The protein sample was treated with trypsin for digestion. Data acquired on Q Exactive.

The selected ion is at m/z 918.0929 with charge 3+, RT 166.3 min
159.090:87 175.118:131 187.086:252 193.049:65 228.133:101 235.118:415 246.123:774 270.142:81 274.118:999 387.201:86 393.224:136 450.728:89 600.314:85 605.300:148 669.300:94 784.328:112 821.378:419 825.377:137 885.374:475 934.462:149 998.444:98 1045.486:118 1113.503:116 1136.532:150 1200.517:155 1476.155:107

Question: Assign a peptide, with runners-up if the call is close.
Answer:
- SWLNVPHVTQFDQSDITDM[+15.9949]EAFR | 0.99

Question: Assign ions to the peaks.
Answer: 175.12 -> y1, 393.22 -> y3, 669.30 -> y5, 784.33 -> y6, 885.37 -> y7, 1200.52 -> y10, 274.12 -> b2, 387.20 -> b3, 600.31 -> b5, 605.30 -> y5-CH4SO, 821.38 -> y7-CH4SO, 934.46 -> y8-CH4SO, 246.12 -> a2, 228.13 -> internal-LN, 235.12 -> internal-PH, 159.09 -> Imm-W

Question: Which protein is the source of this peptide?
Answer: Dihydrolipoyllysine-residue acetyltransferase component of pyruvate dehydrogenase complex (aceF, Q59638), residues 338 to 360.

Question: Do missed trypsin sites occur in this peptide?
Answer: None were missed.

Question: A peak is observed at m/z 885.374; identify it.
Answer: The ion y7 gives the peak at m/z 885.374; it corresponds to the last 7 residues (TDMEAFR), charge 1+.

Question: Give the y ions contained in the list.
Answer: y1, y3, y5, y6, y7 and y10.